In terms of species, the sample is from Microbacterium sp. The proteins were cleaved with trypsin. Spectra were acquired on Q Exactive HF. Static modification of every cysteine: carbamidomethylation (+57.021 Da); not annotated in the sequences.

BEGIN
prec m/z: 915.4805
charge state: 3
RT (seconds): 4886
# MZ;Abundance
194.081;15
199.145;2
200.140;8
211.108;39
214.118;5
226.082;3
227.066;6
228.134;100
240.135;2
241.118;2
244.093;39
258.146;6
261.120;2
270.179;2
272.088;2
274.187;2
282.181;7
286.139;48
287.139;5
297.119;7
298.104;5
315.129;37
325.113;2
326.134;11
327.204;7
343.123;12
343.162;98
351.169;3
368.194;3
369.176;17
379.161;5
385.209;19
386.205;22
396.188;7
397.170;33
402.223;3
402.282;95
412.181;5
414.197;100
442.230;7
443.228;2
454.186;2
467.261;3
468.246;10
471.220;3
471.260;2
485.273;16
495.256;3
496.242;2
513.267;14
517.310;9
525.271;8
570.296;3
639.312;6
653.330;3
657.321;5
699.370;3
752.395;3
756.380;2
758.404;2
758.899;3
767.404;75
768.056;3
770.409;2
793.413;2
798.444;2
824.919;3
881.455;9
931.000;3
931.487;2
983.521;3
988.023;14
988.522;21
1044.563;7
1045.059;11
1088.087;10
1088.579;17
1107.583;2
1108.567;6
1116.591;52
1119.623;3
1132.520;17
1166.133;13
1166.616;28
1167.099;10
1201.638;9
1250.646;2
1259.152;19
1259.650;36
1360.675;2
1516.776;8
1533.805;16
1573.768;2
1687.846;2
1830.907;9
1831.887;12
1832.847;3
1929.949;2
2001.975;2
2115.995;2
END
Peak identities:
y2 +VR	274.19
y3 +K	402.28
y4 +D	517.31
y6 +FE	793.41
y9 +LGR	1119.62
y13	1533.81
y13^2	767.40
y14^2 +D	824.92
y15^2 +L	881.46
y16^2 +V	931.00
y17^2 +N	988.02
y18^2 +I	1044.56
y19^2 +S	1088.09
y20^2 +G	1116.59
y21^2 +V	1166.13
y22^2 +A	1201.64
y23^2 +D	1259.15
b2 +VQ	228.13
b3 +D	343.16
b4 +A	414.20
b5 +V	513.27
b6 +G	570.30
b7 +S	657.32
b8 +I	770.41
b10 +NV	983.52
y8-H2O	988.52
y13-NH3	1516.78
y13-H2O^2	758.40
y13-NH3^2	758.90
y20-H2O^2	1107.58
y23-NH3^2	1250.65
b2-NH3	211.11
b3-NH3	326.13
b4-H2O	396.19
b4-NH3	397.17
b5-H2O	495.26
b5-NH3	496.24
b7-H2O	639.31
b8-H2O	752.40
a2	200.14
a4	386.21
a5	485.27
NV internal	214.12
GSI-H2O internal	240.14
QD internal	244.09
GSI internal	258.15
DAV internal	286.14
QDA internal	315.13
INV internal	327.20
NVLD internal	442.23
y18^2 M+1	1045.06
y19^2 M+1	1088.58
y23^2 M+1	1259.65
Call: VQDAVGSINVLDPTSELGRFEDKVR (99%)
Modifications: none
Elemental formula: C118H194N34O41
Theoretical neutral mass: 2743.4141 Da
Error: +2.0 ppm
Cleavages seen: 16 of 24
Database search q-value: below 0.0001
Order not fixed by the main ion series: V1-Q2, P13-E16, L17-R19, F20-E21, V24-R25